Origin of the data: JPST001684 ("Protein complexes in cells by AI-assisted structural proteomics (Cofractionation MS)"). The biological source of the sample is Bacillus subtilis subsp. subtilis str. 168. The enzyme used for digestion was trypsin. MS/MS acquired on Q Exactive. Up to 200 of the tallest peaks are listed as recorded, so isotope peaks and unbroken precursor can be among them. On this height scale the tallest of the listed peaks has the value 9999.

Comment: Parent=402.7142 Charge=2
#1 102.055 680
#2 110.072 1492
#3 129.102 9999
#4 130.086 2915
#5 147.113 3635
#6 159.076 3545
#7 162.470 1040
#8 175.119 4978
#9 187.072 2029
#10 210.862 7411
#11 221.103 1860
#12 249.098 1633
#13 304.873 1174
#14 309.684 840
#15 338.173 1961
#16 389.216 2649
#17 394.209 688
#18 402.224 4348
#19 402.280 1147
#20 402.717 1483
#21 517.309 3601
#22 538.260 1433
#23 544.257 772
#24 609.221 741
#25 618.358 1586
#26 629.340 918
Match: DATKVDR (95%)
Modified residues: none
Formula: C32H57N11O13
Monoisotopic mass: 803.4137 Da
Bonds covered: 4 of 6
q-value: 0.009
Protein's organism: Bacillus subtilis
Measured neutral mass: 803.414 Da
Residues whose order the peaks leave open: D1-A2, V5-D6
Fragment assignments:
- 159.08: a2
- 175.12: y1
- 187.07: b2
- 309.68: y5^2
- 389.22: y3
- 402.72: precursor^2
- 517.31: y4
- 618.36: y5